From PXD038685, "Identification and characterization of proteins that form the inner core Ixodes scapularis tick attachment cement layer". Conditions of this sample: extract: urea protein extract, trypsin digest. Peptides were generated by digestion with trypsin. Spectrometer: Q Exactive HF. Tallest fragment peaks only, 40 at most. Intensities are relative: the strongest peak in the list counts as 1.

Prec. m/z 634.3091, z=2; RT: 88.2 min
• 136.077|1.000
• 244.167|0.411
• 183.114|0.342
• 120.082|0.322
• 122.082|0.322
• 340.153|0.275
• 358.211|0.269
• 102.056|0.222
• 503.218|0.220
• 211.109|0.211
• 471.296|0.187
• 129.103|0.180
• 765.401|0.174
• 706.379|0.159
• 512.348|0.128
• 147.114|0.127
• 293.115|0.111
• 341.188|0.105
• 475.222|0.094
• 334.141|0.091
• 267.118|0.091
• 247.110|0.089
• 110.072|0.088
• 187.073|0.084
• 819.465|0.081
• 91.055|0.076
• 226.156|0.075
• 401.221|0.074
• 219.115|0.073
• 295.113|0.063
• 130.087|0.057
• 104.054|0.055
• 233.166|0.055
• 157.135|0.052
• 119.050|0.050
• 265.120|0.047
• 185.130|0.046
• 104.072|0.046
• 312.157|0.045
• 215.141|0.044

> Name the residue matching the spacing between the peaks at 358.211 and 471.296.
A residue mass of 113.084, that of leucine or isoleucine (L/I), matches the observed gap of 113.085.

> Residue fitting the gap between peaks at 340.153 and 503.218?
Subtraction gives 163.065, which matches the residue mass of tyrosine (Y) (163.063).

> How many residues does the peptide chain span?
It has 10 residues.

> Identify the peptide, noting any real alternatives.
(pyro)-QVEYMYINPK
Reliability: confident

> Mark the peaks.
mz,ion
102.056,immonium E
104.054,immonium M
129.103,y1-18
130.087,y1-17
136.077,immonium Y
147.114,y1
183.114,a2
211.109,b2
226.156,y2-18
244.167,y2
265.120,internal EY-28
267.118,internal YM-28
293.115,internal EY
295.113,internal YM
312.157,a3
340.153,b3
341.188,y3-17
358.211,y3
471.296,y4
475.222,a4
503.218,b4
765.401,y6